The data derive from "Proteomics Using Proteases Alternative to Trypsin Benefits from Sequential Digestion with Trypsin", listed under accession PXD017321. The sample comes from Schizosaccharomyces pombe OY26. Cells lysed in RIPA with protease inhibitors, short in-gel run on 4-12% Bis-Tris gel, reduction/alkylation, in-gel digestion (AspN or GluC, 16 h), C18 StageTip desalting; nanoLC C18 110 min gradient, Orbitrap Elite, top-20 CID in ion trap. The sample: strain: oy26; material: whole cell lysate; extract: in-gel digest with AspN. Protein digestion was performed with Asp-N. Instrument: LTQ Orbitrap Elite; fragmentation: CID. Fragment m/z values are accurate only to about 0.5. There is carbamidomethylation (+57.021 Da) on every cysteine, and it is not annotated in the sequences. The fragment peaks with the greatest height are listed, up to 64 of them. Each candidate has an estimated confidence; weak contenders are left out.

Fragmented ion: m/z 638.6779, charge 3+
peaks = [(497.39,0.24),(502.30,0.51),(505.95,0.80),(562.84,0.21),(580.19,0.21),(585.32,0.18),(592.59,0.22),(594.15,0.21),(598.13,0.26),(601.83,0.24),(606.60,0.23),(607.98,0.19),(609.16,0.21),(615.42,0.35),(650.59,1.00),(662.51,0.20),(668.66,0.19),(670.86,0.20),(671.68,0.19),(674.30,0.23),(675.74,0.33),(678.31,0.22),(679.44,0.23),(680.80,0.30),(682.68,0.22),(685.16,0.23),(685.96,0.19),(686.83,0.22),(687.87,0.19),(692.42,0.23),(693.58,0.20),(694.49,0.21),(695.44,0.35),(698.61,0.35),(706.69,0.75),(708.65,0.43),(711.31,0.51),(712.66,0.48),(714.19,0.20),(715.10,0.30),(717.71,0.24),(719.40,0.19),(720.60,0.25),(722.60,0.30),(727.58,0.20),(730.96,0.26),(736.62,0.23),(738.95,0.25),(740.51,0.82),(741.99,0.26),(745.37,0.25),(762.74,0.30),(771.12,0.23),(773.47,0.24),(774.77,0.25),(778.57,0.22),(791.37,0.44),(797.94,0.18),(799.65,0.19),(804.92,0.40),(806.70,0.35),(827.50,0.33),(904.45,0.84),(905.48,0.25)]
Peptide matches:
* (ac)-DGYRSAVLPANLLQAQR - 0.60
Observed mass: 1913.012 Da
Peak annotations: 502.30 = y4; 505.95 = y9^2; 615.42 = y5; 650.59 = b12^2; 692.42 = b6; 771.12 = b14^2; 791.37 = b7; 806.70 = b15^2; 904.45 = b8; 905.48 = b8 isotope